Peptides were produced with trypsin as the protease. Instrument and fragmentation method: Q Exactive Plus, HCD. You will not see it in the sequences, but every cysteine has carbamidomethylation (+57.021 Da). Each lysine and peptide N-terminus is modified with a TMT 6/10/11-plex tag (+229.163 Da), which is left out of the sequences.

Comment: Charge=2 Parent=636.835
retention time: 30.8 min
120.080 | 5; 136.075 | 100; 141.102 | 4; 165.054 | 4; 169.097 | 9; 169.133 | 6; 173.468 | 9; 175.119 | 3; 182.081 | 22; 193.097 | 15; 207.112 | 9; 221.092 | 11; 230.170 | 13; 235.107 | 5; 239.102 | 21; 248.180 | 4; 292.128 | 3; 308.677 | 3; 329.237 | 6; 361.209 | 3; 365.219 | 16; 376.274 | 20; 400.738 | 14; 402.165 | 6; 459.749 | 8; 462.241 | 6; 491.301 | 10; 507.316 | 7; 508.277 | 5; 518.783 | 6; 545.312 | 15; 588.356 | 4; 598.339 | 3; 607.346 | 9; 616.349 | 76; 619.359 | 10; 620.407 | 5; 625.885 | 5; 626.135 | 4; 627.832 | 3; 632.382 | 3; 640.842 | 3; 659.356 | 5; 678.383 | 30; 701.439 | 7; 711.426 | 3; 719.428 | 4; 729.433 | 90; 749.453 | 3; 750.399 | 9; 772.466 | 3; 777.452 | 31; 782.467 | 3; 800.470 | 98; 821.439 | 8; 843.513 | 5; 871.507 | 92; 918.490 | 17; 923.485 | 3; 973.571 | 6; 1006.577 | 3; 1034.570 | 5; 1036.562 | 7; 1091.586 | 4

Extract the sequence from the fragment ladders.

The precursor's neutral mass is 1271.655 Da, given m/z 636.835 and charge 2+.

Start at 19.018 (water plus a proton) and follow the y series from the C-terminus:
y1 182.081: +163.063 = Y
y2 239.102: +57.021 = G
y3 402.165: +163.063 = Y
Gap between the last y ion and the whole peptide (MH+): 870.50 = a stretch of undetermined residues

Beginning at a proton (1.007), read the b ions from the N-terminus:
b1 329.237: +328.230 = V with the terminal +229.16
b3 545.312: +216.075 = a gap that could be D + T, or E + S
b4 616.349: +71.037 = A
b5 729.433: +113.084 = L/I
b6 800.470: +71.037 = A
b7 871.507: +71.037 = A
b8 1034.570: +163.063 = Y
b9 1091.586: +57.016 = G
From the last b ion up to MH+ less water: 163.07 = Y

Together the steps give V[216.075]ALAAYGY, with each open stretch written as its mass. Leu and Ile weigh the same, so both are written L.

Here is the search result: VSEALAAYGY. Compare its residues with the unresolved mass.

216.075: SE, 216.075 by calculation
Total: 1271.660 Da calculated, 1271.655 Da from the precursor.

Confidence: 0.99
Peak assignments: 136.075 = imm. Y; 182.081 = y1; 207.112 = int AY-CO; 221.092 = y2-H2O; 230.170 = intact tag; 235.107 = int AY; 239.102 = y2; 292.128 = int AYG; 329.237 = b1; 402.165 = y3; 545.312 = b3; 588.356 = a4; 598.339 = b4-H2O; 616.349 = b4; 627.832 = precursor-H2O^2; 701.439 = a5; 711.426 = b5-H2O; 729.433 = b5; 800.470 = b6; 843.513 = a7; 871.507 = b7; 1006.577 = a8; 1034.570 = b8; 1091.586 = b9